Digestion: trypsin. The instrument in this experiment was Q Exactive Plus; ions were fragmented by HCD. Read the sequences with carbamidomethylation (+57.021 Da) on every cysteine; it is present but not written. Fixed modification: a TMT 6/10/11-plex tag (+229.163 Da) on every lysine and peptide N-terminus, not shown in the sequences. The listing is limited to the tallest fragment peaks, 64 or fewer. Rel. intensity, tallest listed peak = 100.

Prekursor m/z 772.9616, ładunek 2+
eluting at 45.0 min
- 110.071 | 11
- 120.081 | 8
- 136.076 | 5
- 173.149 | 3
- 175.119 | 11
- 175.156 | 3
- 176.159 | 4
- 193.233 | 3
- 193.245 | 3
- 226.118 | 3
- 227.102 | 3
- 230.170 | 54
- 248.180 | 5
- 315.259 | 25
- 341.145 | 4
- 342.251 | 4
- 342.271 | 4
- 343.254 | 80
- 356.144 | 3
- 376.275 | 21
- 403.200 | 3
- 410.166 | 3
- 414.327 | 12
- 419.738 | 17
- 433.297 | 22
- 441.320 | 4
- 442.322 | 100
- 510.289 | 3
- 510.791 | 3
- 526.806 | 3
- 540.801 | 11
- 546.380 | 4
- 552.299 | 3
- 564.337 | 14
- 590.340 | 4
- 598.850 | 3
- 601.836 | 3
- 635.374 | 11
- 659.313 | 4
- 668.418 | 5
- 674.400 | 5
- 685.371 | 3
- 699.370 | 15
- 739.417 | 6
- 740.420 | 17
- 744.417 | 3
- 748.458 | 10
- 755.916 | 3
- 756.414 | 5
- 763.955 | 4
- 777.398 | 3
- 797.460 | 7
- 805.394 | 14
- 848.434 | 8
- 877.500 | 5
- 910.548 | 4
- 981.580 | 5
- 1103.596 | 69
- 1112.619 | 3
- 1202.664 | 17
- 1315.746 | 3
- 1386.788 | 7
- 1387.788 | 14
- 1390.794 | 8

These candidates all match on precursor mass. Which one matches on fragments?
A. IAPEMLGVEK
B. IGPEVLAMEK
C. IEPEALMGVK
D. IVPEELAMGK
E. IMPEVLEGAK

Choice D (IVPEELAMGK).

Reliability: near certain
Peak assignments: 227.102 internal-PE, 230.170 tag ion, 315.259 a1, 343.254 b1, 356.144 internal-PEE, 376.275 y1, 414.327 a2, 433.297 y2, 442.322 b2, 552.299 y8^2+, 564.337 y3, 601.836 y9^2+, 635.374 y4, 668.418 b4, 748.458 y5, 763.955 p-H2O^2+, 797.460 b5, 877.500 y6, 910.548 b6, 981.580 b7, 1103.596 y8, 1112.619 b8, 1202.664 y9